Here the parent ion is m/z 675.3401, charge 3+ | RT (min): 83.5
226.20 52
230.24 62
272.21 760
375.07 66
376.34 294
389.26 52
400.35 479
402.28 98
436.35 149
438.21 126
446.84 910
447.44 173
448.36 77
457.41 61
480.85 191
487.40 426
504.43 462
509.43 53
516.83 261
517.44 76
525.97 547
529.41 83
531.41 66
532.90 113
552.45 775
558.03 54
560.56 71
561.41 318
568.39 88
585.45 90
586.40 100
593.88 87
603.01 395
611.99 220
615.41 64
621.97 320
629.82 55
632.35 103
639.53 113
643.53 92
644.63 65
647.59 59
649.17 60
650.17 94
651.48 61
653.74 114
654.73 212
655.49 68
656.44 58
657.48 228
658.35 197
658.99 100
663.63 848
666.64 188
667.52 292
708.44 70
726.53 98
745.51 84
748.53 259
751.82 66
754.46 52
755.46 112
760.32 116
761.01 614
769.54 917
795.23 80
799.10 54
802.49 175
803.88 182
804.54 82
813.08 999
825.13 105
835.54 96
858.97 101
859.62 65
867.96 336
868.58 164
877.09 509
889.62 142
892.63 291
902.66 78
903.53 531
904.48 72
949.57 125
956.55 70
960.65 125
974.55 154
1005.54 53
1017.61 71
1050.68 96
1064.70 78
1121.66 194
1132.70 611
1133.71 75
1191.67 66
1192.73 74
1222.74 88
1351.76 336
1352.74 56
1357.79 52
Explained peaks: [(813.08, "b13²⁺"), (769.54, "b12²⁺"), (552.45, "b9-H2O²⁺"), (272.21, "y2"), (525.97, "b8²⁺"), (903.53, "y7"), (877.09, "b14²⁺"), (400.35, "y3"), (487.40, "y4"), (603.01, "b10-H2O²⁺"), (867.96, "b14-H2O²⁺"), (1351.76, "b11"), (561.41, "b9²⁺"), (667.52, "b11-H2O²⁺"), (516.83, "b8-H2O²⁺"), (748.53, "b5"), (611.99, "b10²⁺"), (1121.66, "b9"), (802.49, "y6"), (974.55, "y8"), (949.57, "b7"), (586.40, "y10-H2O²⁺"), (1050.68, "b8"), (835.54, "b6"), (585.45, "b4"), (568.39, "b4-NH3"), (1222.74, "b10"), (529.41, "y9-H2O²⁺"), (904.48, "y7+i"), (956.55, "y8-H2O"), (457.41, "b2"), (1352.74, "b11+i")]
Candidates, best first:
* (tmt)-LNAGYSNTATEWSQPR | 0.99
PTMs: a TMT 6/10/11-plex tag on the N-terminus
Monoisotopic mass: 2022.9962 Da
Matched intensity: 50%
Bonds covered: 12 of 15
Source protein: WD repeat and HMG-box DNA-binding protein 1 (WDHD1, O75717)
Protein positions: 841-856
Protein's organism: Homo sapiens
Order not fixed by the main ion series: L1-N2, A3-G4, P15-R16

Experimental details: Material from Homo sapiens was analysed. Recorded for this sample: run type: fraction series; strain: Jurkat; material: cells; health: T-cell acute lymphoblastic leukemia cell line; time: 4 hours; tmt channels: vehicle (DMSO) x3, ALV1 1 µM, ALV2 1 µM; fraction: 13. The proteins underwent trypsin digestion. How were the spectra acquired? On Orbitrap Fusion Lumos, using CID. The fragment scans are low resolution (about ±0.5 m/z).